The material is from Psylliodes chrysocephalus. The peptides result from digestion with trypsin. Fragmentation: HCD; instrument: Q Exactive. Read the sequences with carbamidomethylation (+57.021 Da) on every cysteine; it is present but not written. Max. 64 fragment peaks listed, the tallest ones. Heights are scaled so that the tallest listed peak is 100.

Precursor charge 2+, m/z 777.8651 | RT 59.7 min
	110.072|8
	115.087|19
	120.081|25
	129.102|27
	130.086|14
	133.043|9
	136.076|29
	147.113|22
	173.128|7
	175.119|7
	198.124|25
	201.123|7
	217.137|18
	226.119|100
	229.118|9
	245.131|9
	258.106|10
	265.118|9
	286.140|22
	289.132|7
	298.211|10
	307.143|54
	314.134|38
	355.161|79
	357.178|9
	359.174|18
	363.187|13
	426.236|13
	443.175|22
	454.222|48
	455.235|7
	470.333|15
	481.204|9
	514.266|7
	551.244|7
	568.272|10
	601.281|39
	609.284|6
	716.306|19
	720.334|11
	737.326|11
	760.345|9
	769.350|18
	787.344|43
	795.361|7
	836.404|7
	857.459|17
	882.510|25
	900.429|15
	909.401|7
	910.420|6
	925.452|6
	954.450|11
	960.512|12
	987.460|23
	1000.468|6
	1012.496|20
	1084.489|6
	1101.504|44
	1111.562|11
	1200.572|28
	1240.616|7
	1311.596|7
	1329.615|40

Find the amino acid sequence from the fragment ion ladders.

The uncharged mass of the precursor at m/z 777.8651 (2+) is 1553.716 Da.

From a start of water plus a proton (19.018), the y ions read from the C-terminal end:
y1 147.113: +128.095 = K
y2 307.143: +160.030 = C(+57.02)
y4 601.281: +294.138 = a gap consistent with F + F
y5 716.306: +115.025 = D
y6 787.344: +71.038 = A
y7 900.429: +113.085 = L/I
y8 987.460: +87.031 = S
y10 1200.572: +213.112 = a gap consistent with G + R, or N + V
y11 1329.615: +129.043 = E
Going from the last y ion to the whole peptide (MH+): 225.11 = a gap consistent with P + Q

b ladder from the N-terminus, baseline proton = 1.007:
b2 226.119: +225.112 = a gap consistent with P + Q
b3 355.161: +129.042 = E
b5 568.272: +213.111 = a gap consistent with G + R, or N + V
b? 954.450: +386.178 = an unassigned stretch

Putting the steps together: <gap 225.112>E<gap 213.111>SLAD<gap 294.138>CK. This is not a full sequence. I and L are not distinguished.

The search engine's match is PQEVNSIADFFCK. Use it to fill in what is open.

- PQ: calculated 225.111, observed 225.112
- VN: calculated 213.111, observed 213.111
- FF: calculated 294.137, observed 294.138
The peptide's calculated mass is 1553.718 Da.

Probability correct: 99%
Fragment annotation:
120.081: imm F
129.102: y1-H2O
130.086: y1-NH3
133.043: imm C(cam)
147.113: y1
173.128: int SI-CO
198.124: a2
201.123: int SI
226.119: b2
229.118: int EV
258.106: int QE
289.132: y2-H2O
307.143: y2
355.161: b3
357.178: int QEV
551.244: b5-NH3
568.272: b5
601.281: y4
716.306: y5
720.334: y12-H2O^2
769.350: parent-NH3^2
787.344: y6
900.429: y7
954.450: b9
987.460: y8
1084.489: b10-NH3
1200.572: y10
1311.596: y11-H2O
1329.615: y11